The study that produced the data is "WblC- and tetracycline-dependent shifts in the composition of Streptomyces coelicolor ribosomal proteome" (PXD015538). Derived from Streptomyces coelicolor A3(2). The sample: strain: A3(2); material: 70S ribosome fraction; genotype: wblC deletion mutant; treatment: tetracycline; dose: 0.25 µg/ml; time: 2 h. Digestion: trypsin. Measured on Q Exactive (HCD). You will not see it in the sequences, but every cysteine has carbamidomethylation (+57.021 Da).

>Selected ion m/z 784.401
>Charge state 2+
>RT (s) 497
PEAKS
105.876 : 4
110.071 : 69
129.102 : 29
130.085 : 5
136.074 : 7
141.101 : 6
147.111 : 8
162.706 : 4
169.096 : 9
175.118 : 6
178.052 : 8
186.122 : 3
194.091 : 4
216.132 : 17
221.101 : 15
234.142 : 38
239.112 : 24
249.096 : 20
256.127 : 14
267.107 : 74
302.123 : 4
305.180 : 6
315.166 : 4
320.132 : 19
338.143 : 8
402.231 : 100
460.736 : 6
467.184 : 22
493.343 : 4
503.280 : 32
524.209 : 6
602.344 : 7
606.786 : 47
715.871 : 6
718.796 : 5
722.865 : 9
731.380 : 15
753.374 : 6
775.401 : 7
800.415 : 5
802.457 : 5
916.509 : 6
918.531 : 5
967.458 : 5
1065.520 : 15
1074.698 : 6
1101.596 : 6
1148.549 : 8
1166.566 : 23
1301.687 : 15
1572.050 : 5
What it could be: {"HEAEGKNTVVTPASK": 0.99}
Modifications: none; Calculated monoisotopic mass: 1566.8002 Da; Share of listed intensity explained: 78%
Fragment assignments:
110.071	immonium H
129.102	y1-18
130.085	y1-17
141.101	internal-PA-28
147.111	y1
169.096	internal-PA
186.122	internal-GK
216.132	y2-18
234.142	y2
239.112	a2
249.096	b2-18
256.127	internal-PAS
267.107	b2
305.180	y3
315.166	internal-EGK
320.132	b3-18
338.143	b3
402.231	y4
467.184	b4
503.280	y5
524.209	b5
602.344	y6
715.871	y14(2+)
775.401	precursor-18(2+)
802.457	y8
916.509	y9
1065.520	b10
1148.549	b11-18
1166.566	b11
1301.687	y13